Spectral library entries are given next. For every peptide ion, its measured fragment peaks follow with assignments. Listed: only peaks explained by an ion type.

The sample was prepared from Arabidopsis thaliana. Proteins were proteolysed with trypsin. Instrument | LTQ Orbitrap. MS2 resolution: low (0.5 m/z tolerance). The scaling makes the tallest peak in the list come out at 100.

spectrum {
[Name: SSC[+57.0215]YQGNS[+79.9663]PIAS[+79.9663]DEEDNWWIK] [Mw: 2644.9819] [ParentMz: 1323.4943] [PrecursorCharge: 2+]
Mz = 746.3; intensity = 4; assignment = y5
Mz = 866.3; intensity = 9; assignment = b8-H3PO4
Mz = 1076.4; intensity = 8; assignment = b10-H3PO4
Mz = 1119.6; intensity = 10; assignment = y8
Mz = 1174.3; intensity = 10; assignment = b10
Mz = 1234.6; intensity = 6; assignment = y9
Mz = 1274.4; intensity = 100; assignment = prec-H3PO4++
Mz = 1374.6; intensity = 15; assignment = y11-H3PO4
Mz = 1375.7; intensity = 8; assignment = y11-H3PO4 M+1
Mz = 1401.4; intensity = 17; assignment = y10
Mz = 1402.5; intensity = 7; assignment = y10 M+1
Mz = 1472.6; intensity = 9; assignment = y11
Mz = 1584.7; intensity = 16; assignment = y13-H3PO4
Mz = 1585.8; intensity = 4; assignment = y13-H3PO4 M+1
Mz = 1682.5; intensity = 20; assignment = y13
Mz = 1687.5; intensity = 5; assignment = b15-H3PO4
Mz = 1802.6; intensity = 8; assignment = b16-H3PO4
Mz = 1849.6; intensity = 7; assignment = y14
Mz = 1922.7; intensity = 5; assignment = y16-H3PO4
Mz = 1923.8; intensity = 4; assignment = y16-H3PO4 M+1
}
Estimated confidence: 95%

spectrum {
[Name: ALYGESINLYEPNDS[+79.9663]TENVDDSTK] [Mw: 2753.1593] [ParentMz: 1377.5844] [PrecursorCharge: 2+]
Mz = 450.2; intensity = 1; assignment = y4
Mz = 565.2; intensity = 7; assignment = y5
Mz = 664.3; intensity = 4; assignment = y6
Mz = 716.4; intensity = 2; assignment = b7-H2O
Mz = 778.4; intensity = 6; assignment = y7
Mz = 907.4; intensity = 4; assignment = y8
Mz = 943.5; intensity = 4; assignment = b9-H2O
Mz = 961.4; intensity = 8; assignment = b9
Mz = 1077.4; intensity = 3; assignment = y10-H3PO4
Mz = 1106.4; intensity = 10; assignment = b10-H2O
Mz = 1107.3; intensity = 8; assignment = b10-H2O M+1
Mz = 1124.5; intensity = 10; assignment = b10
Mz = 1125.6; intensity = 4; assignment = b10 M+1
Mz = 1155.2; intensity = 2; assignment = y21-H3PO4++
Mz = 1175.4; intensity = 7; assignment = y10
Mz = 1176.2; intensity = 3; assignment = y10 M+1
Mz = 1192.6; intensity = 2; assignment = y11-H3PO4
Mz = 1235.4; intensity = 16; assignment = b11-H2O
Mz = 1236.5; intensity = 16; assignment = b11-NH3
Mz = 1237.6; intensity = 3; assignment = b11-NH3 M+1
Mz = 1253.5; intensity = 27; assignment = b11
Mz = 1254.5; intensity = 7; assignment = b11 M+1
Mz = 1285.4; intensity = 4; assignment = y22++
Mz = 1290.5; intensity = 4; assignment = y11
Mz = 1328.8; intensity = 34; assignment = prec-H3PO4++
Mz = 1403.7; intensity = 23; assignment = y13-H3PO4
Mz = 1483.6; intensity = 8; assignment = y13-H2O
Mz = 1501.6; intensity = 100; assignment = y13
Mz = 1502.6; intensity = 26; assignment = y13 M+1
Mz = 1532.8; intensity = 4; assignment = y14-H3PO4
Mz = 1579.6; intensity = 4; assignment = b14
Mz = 1580.6; intensity = 2; assignment = b14 M+1
Mz = 1612.6; intensity = 33; assignment = y14-H2O
Mz = 1613.5; intensity = 13; assignment = y14-H2O M+1
Mz = 1630.6; intensity = 9; assignment = y14
Mz = 1631.8; intensity = 2; assignment = y14 M+1
Mz = 1695.7; intensity = 6; assignment = y15-H3PO4
Mz = 1696.8; intensity = 2; assignment = y15-H3PO4 M+1
Mz = 1775.6; intensity = 3; assignment = y15-H2O
Mz = 1793.6; intensity = 26; assignment = y15
Mz = 1794.7; intensity = 6; assignment = y15 M+1
Mz = 1808.7; intensity = 2; assignment = y16-H3PO4
Mz = 1906.7; intensity = 8; assignment = y16
Mz = 1907.8; intensity = 2; assignment = y16 M+1
Mz = 1922.8; intensity = 2; assignment = y17-H3PO4
Mz = 1923.8; intensity = 3; assignment = y17-H3PO4 M+1
}
Estimated confidence: 85%
Other candidates: ALYGESINLYEPNDST[+79.9663]ENVDDSTK (15%)